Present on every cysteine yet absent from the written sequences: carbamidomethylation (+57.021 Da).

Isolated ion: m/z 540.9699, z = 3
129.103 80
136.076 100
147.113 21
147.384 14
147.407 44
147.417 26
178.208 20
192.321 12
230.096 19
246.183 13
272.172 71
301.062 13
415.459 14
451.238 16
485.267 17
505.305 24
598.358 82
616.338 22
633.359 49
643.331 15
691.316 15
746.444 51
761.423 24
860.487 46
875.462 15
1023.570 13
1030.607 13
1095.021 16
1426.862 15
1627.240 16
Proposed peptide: KVQEIYNLQETKK [99%]
Modified residues: none
Explained intensity: 59%
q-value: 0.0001
Observed mass: 1619.888 Da
Order not shown by the fragments: K1-E4, E10-K12
Labelled peaks:
129.103 80 y1-H2O
136.076 100 imm(Y)
147.113 21 y1
147.384 14 n/a
147.407 44 n/a
147.417 26 n/a
178.208 20 n/a
192.321 12 n/a
230.096 19 n/a
246.183 13 n/a
272.172 71 n/a
301.062 13 n/a
415.459 14 n/a
451.238 16 n/a
485.267 17 b4
505.305 24 y4
598.358 82 b5
616.338 22 y5-NH3
633.359 49 y5
643.331 15 n/a
691.316 15 n/a
746.444 51 y6
761.423 24 b6
860.487 46 y7
875.462 15 b7
1023.570 13 n/a
1030.607 13 n/a
1095.021 16 n/a
1426.862 15 n/a
1627.240 16 n/a

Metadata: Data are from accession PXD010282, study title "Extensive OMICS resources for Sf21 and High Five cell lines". Organisms in this study: Spodoptera frugiperda and Trichoplusia ni. The digesting enzyme was trypsin. The peak lists were processed by MaxQuant, which moves fragments of known charge to their 1+ m/z.